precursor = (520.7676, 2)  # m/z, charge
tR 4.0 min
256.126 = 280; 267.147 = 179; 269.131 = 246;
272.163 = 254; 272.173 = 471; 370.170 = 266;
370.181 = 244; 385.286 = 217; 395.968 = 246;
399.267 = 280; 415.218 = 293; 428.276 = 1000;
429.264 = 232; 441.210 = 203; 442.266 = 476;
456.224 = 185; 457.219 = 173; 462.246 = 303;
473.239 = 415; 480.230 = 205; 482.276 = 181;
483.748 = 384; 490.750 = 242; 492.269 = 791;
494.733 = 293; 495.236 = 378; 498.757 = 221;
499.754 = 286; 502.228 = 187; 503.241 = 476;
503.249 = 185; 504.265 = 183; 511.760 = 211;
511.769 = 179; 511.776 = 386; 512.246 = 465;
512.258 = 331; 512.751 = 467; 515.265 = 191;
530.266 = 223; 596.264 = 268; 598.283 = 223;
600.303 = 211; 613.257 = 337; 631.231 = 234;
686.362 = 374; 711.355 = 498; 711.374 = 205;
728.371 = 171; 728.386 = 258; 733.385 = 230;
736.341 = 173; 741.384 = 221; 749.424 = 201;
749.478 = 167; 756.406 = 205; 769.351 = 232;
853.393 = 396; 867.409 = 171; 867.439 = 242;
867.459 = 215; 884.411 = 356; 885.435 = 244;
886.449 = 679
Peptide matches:
1) GPGTGQDRPR, very strong, 99%
Mods: none | Molecular formula: C41H69N17O15 | Calculated mass: 1039.5159 Da | Error: +4.6 ppm | Matched intensity: 28% | Backbone bonds with an ion: 6 of 9 | Organism: Mus musculus | Order not fixed by the main ion series: G1-P2, Q6-D7, P9-R10
Peak assignments:
y2: 272.17
y3: 428.28
y6: 728.39
y7++: 415.22
y8: 886.45
b5: 370.17
b7: 613.26
b8: 769.35
y6-NH3: 711.36
y9-NH3++: 483.75
precursor-H2O++: 511.76
precursor-NH3++: 512.26
internal PGTGQ: 441.21
internal GQDR: 457.22

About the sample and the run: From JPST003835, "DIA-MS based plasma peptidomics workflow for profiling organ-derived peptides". The sample was obtained from Mus musculus. Experimental condition: material: liver; extract: endogenous peptide extract. The peptides under study were measured in the absence of a protease digestion step. Recorded on timsTOF HT.